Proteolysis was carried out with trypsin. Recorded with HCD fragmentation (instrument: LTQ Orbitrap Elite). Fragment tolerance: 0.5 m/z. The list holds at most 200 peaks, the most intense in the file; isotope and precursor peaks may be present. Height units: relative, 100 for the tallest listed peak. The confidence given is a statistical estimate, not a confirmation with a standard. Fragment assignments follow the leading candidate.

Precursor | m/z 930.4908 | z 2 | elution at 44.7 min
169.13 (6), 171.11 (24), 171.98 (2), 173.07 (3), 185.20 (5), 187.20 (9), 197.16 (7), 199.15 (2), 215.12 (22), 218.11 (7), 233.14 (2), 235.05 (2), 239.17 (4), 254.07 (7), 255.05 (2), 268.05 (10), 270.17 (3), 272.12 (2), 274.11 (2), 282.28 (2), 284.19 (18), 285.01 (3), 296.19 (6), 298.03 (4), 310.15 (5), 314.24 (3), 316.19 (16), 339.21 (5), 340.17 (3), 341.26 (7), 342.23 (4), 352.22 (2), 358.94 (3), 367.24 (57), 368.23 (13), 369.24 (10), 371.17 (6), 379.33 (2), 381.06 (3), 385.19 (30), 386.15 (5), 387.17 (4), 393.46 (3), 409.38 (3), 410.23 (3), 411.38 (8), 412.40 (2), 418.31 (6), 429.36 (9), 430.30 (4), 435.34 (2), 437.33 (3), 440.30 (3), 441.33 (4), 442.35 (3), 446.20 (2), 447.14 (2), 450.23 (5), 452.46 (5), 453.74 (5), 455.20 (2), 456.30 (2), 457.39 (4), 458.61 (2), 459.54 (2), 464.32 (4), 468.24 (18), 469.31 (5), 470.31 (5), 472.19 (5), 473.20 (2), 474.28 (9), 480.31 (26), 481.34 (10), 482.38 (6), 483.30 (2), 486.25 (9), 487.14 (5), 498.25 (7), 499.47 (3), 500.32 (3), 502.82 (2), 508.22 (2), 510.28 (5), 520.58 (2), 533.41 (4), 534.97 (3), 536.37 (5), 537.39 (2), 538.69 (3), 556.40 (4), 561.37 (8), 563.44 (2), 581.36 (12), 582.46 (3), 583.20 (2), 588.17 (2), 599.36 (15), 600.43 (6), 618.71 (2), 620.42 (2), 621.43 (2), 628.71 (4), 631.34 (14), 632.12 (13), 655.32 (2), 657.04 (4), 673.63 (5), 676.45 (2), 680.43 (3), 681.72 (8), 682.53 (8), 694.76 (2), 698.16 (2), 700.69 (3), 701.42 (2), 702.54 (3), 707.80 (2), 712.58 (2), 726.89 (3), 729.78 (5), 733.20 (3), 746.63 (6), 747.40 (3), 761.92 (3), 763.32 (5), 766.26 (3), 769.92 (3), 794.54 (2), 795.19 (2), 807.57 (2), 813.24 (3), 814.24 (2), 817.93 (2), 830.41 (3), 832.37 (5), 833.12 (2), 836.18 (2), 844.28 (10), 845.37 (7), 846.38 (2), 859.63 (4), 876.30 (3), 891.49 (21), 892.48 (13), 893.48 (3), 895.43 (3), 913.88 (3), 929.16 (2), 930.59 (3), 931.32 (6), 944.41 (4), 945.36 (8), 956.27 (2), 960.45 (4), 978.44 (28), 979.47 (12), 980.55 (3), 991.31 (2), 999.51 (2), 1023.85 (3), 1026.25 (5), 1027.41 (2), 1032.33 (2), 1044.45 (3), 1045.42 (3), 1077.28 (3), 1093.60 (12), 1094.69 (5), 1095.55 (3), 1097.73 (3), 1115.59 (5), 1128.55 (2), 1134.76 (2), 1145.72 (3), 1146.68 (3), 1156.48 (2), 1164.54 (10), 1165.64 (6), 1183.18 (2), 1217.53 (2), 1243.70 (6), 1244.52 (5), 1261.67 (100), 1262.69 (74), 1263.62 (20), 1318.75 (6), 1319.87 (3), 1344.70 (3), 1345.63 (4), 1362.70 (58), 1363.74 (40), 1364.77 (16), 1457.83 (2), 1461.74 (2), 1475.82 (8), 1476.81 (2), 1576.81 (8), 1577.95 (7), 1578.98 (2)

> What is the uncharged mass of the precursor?
It comes to 1858.967 Da, via (m/z − 1.00728) × 2.

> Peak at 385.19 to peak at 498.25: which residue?
That is a gap of 113.06, so it matches leucine or isoleucine (L/I) (residue mass 113.08).

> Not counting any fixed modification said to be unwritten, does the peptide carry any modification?
No.

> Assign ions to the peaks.
b2 at 171.11, y2 at 218.11, b3 at 284.19, y3-17 at 314.24, b4-18 at 367.24, b4-18 isotope at 368.23, b4 at 385.19, b4 isotope at 386.15, y4 at 418.31, b5-18 at 480.31, b5-18 isotope at 481.34, b5 at 498.25, b6-18 at 581.36, b6-18 isotope at 582.46, b6 at 599.36, b6 isotope at 600.43, y12(2+) at 631.34, y6 at 680.43, y13(2+) at 681.72, y8 at 891.49, y8 isotope at 892.48, y9-18 at 960.45, y9 at 978.44, y9 isotope at 979.47, y10 at 1093.60, y10 isotope at 1094.69, y11 at 1164.54, y11 isotope at 1165.64, y12 at 1261.67, y12 isotope at 1262.69, y13-17 at 1345.63, y13 at 1362.70, y13 isotope at 1363.74, y14 at 1475.82, y14 isotope at 1476.81, y15 at 1576.81, y15 isotope at 1577.95

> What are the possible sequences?
AVLTITPADSPNFDSIAK
Conf.: 0.99

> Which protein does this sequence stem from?
cellulase (Ccel_0428, B8I5Z4, Ruminiclostridium cellulolyticum), residues 511 to 528.

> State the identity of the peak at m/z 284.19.
The peak at m/z 284.19 comes from b3, that is, the first 3 residues (AVL), charge 1+.